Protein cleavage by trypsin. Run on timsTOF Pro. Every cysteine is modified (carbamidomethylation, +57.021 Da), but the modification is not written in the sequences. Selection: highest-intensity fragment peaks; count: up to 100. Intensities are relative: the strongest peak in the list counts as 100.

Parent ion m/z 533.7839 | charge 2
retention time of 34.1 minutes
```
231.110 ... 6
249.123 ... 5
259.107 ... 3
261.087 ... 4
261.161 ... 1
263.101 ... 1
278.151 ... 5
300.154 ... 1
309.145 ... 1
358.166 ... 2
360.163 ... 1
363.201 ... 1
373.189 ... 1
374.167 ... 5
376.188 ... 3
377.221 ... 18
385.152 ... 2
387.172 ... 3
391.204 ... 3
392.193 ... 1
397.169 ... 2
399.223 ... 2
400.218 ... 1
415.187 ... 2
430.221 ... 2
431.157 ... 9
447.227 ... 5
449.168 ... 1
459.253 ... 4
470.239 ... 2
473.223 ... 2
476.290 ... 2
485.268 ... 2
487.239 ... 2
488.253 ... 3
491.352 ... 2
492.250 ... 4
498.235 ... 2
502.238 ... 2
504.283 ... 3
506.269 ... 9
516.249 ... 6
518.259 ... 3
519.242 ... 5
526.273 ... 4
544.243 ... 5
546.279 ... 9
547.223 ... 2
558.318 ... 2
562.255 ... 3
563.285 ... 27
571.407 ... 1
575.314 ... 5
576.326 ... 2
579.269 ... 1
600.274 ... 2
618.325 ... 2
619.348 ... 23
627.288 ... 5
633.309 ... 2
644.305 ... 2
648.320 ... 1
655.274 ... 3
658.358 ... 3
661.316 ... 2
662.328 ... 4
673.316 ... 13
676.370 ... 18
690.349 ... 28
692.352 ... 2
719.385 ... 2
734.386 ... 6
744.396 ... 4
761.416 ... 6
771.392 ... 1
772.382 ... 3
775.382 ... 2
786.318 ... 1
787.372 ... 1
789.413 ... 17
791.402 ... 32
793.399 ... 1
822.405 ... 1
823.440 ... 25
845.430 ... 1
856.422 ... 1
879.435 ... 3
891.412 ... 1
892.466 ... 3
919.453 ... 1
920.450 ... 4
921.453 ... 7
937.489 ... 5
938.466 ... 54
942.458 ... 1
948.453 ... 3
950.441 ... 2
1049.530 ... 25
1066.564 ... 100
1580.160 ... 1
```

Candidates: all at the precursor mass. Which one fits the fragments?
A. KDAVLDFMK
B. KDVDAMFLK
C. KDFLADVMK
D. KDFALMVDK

C; KDFLADVMK. Matched b and y ions: 5 for A, 3 for B, 13 for C and 7 for D.

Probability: 99%
Matched peaks: 1066.564 is precursor, 938.466 is y8, 690.349 is b6, 563.285 is y5, 823.440 is y7, 377.221 is y3, 676.370 is y6, 789.413 is b7, 673.316 is b6-NH3, 921.453 is y8-NH3, 761.416 is a7, 575.314 is b5, 278.151 is y2, 374.167 is b3-NH3, 447.227 is internal-DFLA, 492.250 is y4, 920.450 is b8, 391.204 is b3, 376.188 is internal-DFL, 772.382 is b7-NH3, 504.283 is b4, 892.466 is a8, 658.358 is y6-H2O, 399.223 is internal-LADV, 476.290 is a4, 300.154 is internal-LAD, 373.189 is b3-H2O, 363.201 is a3, 771.392 is b7-H2O
Probably co-isolated: EFGDLEMVK (2+), giving 449.168 is b4, 562.255 is b5, 619.348 is y5, 791.402 is y7